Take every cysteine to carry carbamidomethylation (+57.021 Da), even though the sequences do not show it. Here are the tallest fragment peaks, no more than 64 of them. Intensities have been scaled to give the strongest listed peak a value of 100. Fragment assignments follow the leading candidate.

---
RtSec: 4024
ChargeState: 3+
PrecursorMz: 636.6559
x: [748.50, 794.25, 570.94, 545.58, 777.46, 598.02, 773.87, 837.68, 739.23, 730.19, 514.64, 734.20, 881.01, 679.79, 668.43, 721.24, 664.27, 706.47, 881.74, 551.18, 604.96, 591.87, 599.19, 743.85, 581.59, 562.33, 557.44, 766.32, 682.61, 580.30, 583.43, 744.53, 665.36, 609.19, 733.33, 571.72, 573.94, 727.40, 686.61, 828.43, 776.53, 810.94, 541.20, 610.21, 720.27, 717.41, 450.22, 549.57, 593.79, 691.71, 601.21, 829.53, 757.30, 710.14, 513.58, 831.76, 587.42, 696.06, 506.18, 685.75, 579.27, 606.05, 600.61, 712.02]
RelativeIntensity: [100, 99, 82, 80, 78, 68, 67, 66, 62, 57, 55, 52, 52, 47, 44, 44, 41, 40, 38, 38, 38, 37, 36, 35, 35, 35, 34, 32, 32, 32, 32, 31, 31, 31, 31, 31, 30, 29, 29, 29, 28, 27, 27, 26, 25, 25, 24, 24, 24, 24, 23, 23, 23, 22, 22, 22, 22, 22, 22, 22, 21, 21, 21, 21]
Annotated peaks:
450.22: y(4)+
551.18: y(5)+ +T
664.27: y(6)+ +L
828.43: b(8)+
730.19: b(14)++
794.25: b(15)++ +K
837.68: b(16)++ +S
881.01: b(17)++ +S
Best hit: DAKNTNAILSSELTKSSE
How sure: 0.90
Other possibilities: none in contention
Bond coverage: 7 of 17; Taxon: Schizosaccharomyces pombe

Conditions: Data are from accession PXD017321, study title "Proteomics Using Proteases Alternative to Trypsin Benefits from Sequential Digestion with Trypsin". Sample species: Schizosaccharomyces pombe OY26. Peptides were fragmented with CID and the spectra were recorded on LTQ Orbitrap Elite. Fragment tolerance: 0.5 m/z.